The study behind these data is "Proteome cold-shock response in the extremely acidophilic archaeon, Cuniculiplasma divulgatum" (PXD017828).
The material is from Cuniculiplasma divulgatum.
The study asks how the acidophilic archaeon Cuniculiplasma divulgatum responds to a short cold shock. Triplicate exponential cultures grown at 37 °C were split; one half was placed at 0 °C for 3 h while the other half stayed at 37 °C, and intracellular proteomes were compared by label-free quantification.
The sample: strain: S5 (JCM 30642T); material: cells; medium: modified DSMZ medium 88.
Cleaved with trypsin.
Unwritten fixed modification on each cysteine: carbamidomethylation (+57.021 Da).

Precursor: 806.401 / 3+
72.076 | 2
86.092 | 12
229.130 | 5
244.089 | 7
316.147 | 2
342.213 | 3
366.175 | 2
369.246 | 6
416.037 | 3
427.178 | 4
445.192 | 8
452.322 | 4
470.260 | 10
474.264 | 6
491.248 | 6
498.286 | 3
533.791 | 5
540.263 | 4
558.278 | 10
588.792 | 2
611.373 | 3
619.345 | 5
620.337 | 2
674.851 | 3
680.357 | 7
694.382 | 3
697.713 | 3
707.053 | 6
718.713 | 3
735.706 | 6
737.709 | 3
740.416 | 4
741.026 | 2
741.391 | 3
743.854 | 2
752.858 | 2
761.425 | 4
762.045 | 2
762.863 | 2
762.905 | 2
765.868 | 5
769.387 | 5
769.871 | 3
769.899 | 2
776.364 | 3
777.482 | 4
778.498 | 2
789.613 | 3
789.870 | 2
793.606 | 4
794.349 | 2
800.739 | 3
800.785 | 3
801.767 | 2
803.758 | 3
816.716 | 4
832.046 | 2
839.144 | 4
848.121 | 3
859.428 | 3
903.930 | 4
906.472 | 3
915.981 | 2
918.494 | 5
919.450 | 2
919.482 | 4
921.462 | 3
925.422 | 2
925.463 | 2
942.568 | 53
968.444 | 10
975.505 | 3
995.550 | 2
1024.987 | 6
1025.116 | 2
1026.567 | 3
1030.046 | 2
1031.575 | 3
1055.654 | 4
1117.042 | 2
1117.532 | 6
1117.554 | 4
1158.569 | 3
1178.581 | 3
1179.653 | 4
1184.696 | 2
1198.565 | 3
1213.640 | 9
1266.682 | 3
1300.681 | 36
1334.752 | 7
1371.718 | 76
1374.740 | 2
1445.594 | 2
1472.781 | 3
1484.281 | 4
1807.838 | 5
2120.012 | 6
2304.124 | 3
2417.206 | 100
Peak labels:
m/z 674.851: y11^2
m/z 903.930: y15^2
m/z 968.444: y16^2 +E
m/z 1024.987: y17^2 +L
m/z 2120.012: y18 +A
m/z 1117.042: y19^2 +L
m/z 2304.124: y20 +A
m/z 369.246: b4
m/z 611.373: b6 +LE
m/z 906.472: b9 +GSE[Cation:Na]
m/z 1198.565: b11 +YE
m/z 800.739: p-17^3
m/z 2417.206: p
Best match: IALALEGSEYEPEQFPGLIYR with a sodium ion in place of a proton (+21.982 Da); the site is not settled 30%